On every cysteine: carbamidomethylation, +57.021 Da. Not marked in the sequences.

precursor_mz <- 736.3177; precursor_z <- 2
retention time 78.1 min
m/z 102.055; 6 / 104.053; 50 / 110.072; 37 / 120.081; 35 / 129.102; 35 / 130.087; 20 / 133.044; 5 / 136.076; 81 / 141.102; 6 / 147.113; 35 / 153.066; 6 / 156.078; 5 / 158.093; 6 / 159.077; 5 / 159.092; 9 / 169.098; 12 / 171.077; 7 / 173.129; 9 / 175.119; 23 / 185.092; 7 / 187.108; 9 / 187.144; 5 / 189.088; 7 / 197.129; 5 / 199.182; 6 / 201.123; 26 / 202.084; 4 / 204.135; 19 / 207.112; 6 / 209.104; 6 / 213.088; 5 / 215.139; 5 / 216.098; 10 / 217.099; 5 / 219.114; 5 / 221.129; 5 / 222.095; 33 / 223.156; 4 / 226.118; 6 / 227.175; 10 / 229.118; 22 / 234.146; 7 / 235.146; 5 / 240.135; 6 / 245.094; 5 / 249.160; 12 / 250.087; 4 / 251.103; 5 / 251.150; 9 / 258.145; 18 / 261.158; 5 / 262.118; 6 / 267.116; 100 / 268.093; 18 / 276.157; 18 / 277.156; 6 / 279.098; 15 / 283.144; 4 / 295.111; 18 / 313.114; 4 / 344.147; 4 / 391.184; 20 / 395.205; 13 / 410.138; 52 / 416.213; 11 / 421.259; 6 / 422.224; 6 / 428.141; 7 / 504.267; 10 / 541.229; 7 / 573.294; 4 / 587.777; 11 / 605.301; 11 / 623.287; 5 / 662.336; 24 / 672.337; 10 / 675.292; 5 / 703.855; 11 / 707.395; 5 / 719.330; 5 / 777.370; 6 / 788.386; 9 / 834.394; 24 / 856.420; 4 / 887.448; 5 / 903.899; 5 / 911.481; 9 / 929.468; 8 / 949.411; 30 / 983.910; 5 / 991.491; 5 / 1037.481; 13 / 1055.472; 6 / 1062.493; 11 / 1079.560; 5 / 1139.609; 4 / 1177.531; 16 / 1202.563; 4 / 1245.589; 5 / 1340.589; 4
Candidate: MYDIDGN[+0.9840]GTIDEK
How sure: almost certain, 99%
Monoisotopic mass: 1470.6184 Da
Mass error: +1.6 ppm
Matched intensity: 51%
Species: Caenorhabditis elegans
Matched peaks: {"y1": 147.113, "y2": 276.157, "y3": 391.184, "y4": 504.267, "y6": 662.336, "y7": 777.370, "y9": 949.411, "y10": 1062.493, "y11": 1177.531, "y12": 1340.589, "b2": 295.111, "b3": 410.138, "y1-H2O": 129.102, "y1-NH3": 130.087, "y2-H2O": 258.145, "a2": 267.116, "int(GT)": 159.077, "int(TI-CO)": 187.144, "int(TI-H2O)": 197.129, "int(DI-CO)": 201.123, "int(TI)": 215.139, "int(DI)": 229.118, "int(YD-CO)": 251.103, "int(YD)": 279.098, "int(DID)": 344.147, "Imm-E": 102.055, "Imm-M": 104.053, "Imm-Y": 136.076}

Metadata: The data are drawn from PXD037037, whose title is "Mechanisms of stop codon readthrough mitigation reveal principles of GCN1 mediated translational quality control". The study covers Caenorhabditis elegans and Homo sapiens. Enzyme used for proteolysis: trypsin. Fragmentation: HCD; instrument: Q Exactive HF.